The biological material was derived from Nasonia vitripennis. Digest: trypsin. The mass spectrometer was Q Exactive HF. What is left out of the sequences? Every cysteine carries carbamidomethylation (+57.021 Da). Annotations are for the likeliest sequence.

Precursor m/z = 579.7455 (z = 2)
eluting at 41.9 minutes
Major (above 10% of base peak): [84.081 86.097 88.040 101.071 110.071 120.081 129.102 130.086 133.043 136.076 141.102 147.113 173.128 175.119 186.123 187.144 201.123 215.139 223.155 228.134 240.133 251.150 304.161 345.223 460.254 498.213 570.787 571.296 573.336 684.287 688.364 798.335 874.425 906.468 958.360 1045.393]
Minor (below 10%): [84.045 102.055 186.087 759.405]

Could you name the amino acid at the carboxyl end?
Arginine (R)

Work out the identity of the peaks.
86.097	imm L/I
175.119	y1
136.076	imm Y
173.128	a2
201.123	b2
798.335	y5
684.287	y4
133.043	imm C(cam)
958.360	y6
498.213	y3
1045.393	y7

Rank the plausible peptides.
{"LSCNWCYR": "99%"}

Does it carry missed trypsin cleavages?
Zero.

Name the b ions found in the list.
b2.

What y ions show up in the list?
y1, y3, y4, y5, y6 and y7.